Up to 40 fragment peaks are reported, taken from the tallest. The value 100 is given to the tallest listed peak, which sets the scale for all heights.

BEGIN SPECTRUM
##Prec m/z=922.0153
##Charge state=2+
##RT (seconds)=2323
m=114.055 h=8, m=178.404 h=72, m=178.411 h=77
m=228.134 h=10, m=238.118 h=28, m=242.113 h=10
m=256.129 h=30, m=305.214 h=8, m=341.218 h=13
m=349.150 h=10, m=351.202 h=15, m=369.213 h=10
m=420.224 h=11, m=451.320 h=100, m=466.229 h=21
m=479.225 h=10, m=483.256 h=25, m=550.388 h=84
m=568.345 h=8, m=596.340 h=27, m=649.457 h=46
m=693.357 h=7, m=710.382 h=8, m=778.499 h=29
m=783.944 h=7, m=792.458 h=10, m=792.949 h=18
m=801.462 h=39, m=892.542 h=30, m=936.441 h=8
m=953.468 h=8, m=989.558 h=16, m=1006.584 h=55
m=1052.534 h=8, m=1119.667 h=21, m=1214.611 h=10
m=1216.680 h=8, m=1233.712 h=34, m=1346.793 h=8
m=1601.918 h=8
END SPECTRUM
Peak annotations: 451.32 = y1 | 550.39 = y2 | 649.46 = y3 | 778.50 = y4 | 892.54 = y5 | 1006.58 = y6 | 1119.67 = y7 | 1233.71 = y8 | 1346.79 = y9 | 1601.92 = y12 | 801.46 = y12 2+ | 114.06 = b1 | 242.11 = b2 | 989.56 = y6-NH3 | 1216.68 = y8-NH3 | 792.46 = y12-H2O 2+ | 792.95 = y12-NH3 2+ | 479.23 = b5-H2O | 228.13 = int(LN) | 238.12 = int(PGT-H2O) | 256.13 = int(PGT) | 341.22 = int(LNL) | 369.21 = int(PGTL) | 483.26 = int(PGTLN) | 596.34 = int(PGTLNL) | 305.21 = tag ion
Best match: [+42.0106]-AQPGTLNLNNEVVK[+304.2071], probability 0.99
Molecular formula: C74[13C]7H136N20[15N]2O26 | Theoretical neutral mass: 1842.0172 Da | Mass error: -0.6 ppm | Backbone bonds with an ion: 11 of 13 | Protein: Serum response factor-binding protein 1 (SRFBP1, Q8NEF9) | Taxon: Homo sapiens

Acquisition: Source species: Homo sapiens. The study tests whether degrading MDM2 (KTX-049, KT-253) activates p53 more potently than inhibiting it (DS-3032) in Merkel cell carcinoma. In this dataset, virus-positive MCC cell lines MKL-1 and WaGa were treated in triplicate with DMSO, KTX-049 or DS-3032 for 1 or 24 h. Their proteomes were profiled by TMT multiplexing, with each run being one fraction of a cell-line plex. The enzyme used for digestion was trypsin. Spectra from Orbitrap Fusion Lumos, fragmentation method HCD.